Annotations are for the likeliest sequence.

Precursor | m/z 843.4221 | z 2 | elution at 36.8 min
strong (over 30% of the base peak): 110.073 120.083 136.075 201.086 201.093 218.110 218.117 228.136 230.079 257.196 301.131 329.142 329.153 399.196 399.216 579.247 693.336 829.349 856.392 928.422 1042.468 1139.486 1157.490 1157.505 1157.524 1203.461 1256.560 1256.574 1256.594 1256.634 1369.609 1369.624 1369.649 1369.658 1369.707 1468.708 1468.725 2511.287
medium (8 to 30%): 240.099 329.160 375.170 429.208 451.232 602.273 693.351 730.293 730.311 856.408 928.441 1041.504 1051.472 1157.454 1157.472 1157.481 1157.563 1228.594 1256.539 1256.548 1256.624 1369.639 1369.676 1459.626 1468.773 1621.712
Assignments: 218.117 y2 +QA, 230.079 b2 +ND, 329.142 b3 +V, 693.336 b6 +VQH, 856.392 b7 +Y, 1042.468 b8 +W, 1157.505 b9 +D, 579.247 b9²⁺, 1256.574 b10 +V, 1369.658 b11 +L, 1468.725 b12 +V, 201.086 y2-NH3, 1139.486 b9-H2O, 1228.594 a10, 110.073 immonium H, 136.075 immonium Y
Suggested sequence: NDVVQHYWDVLVQA 0.99
Molecular formula: C77H112N20O23
Theoretical neutral mass: 1684.8209 Da
Intensity explained: 32%
Cleavages seen: 9 of 13
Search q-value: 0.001
Protein match: Lysosome-associated membrane glycoprotein 2 (LAMP2, P13473)
Residues: 162-175
Organism: Homo sapiens

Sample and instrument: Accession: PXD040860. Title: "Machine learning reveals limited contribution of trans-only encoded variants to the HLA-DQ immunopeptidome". The material is from Homo sapiens. Experimental condition: run type: fraction series; strain: IHW09004; material: HLA-homozygous B lymphoblastoid cells; medium: RPMI with 15% fetal bovine serum and sodium pyruvate; extract: HLA-DQ-bound peptides (SPVL3 antibody affinity eluate); fraction: RP-HPLC fraction 26. Note that the peptides were measured with no protease digestion. Acquisition instrument: TripleTOF 5600.